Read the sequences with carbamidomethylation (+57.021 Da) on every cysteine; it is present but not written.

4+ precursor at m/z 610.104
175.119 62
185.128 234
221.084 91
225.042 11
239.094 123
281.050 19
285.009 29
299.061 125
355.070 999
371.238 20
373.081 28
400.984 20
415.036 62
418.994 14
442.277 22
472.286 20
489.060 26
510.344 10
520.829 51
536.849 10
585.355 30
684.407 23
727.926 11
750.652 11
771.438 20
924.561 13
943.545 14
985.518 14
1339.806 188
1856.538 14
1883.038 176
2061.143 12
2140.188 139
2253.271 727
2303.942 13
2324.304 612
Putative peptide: IAITRPPFSDGLEVTIVRPTVR (0.99)
Formula: C110H185N31O31; Calculated monoisotopic mass: 2436.3853 Da; Cleavages seen: 11 of 21; Source protein: Putative PilT domain protein/Type II secretion system protein E (NVIE_007780, A0A060HP73); Position in protein: 220-241; Organism: Nitrososphaera viennensis; Observed mass: 2436.387 Da; Stretches of unproven order: T4-R5, P6-F8, G11-L12, V14-R18, P19-V21
Peak assignments:
  175.119 y(1)
  472.286 y(4)
  520.829 y(9)++
  585.355 y(10)++
  1339.806 y(12)
  727.926 y(13)++
  771.438 y(14)++
  1883.038 y(17)
  2140.188 y(19)
  2253.271 y(20)
  2324.304 y(21)
  185.128 b(2)
  924.561 y(8)-NH3
  371.238 internal-ITR
  442.277 internal-AITR

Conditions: The sample was sourced from Nitrososphaera viennensis EN76. Sample details: strain: EN76; material: cells; treatment: copper limitation (TETA chelator); time: 13 days; extract: TRIzol protein extract. Enzyme used for proteolysis: trypsin. Mass spectrometer: Q Exactive Plus. The peak lists were processed by MaxQuant, which moves fragments of known charge to their 1+ m/z.